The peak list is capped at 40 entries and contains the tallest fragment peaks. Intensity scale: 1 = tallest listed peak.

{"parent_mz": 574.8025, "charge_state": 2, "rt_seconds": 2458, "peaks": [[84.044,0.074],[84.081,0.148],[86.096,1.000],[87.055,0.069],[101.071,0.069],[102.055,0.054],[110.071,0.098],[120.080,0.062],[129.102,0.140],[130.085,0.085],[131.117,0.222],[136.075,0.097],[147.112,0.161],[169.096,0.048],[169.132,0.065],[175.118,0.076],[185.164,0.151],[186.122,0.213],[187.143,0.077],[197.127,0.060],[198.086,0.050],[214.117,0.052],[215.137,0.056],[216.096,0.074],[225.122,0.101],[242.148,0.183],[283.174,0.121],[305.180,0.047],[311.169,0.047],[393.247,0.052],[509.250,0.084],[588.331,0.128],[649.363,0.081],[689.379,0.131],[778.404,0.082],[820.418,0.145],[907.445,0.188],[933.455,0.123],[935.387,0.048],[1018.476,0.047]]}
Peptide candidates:
  LQEEGAQFVK | 95%
Modifications: none; Precursor mass error: +2.7 ppm; Explained intensity: 54%; Cleavages seen: 5 of 9; From protein: Podocan (PODN, A0A671UXV2); Position in protein: 25-34; Protein's organism: Sparus aurata; Stretches of unproven order: L1-Q2, G5-Q7, F8-V9
Interpreted peaks: 86.096 immonium L/I, 907.445 y8, 242.148 b2, 147.112 y1, 84.081 immonium K-NH3, 129.102 y1-H2O, 225.122 b2-NH3, 130.085 y1-NH3, 509.250 y9-H2O(2+), 778.404 y7, 649.363 y6, 84.044 immonium E-H2O, 101.071 immonium Q, 120.080 immonium F, 102.055 immonium E, 393.247 y3, 1018.476 y9-NH3

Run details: Sample origin: Sparus aurata. Sample conditions: material: skin mucus; treatment: hypoxia. Protease used: trypsin. Instrument for these spectra: Q Exactive.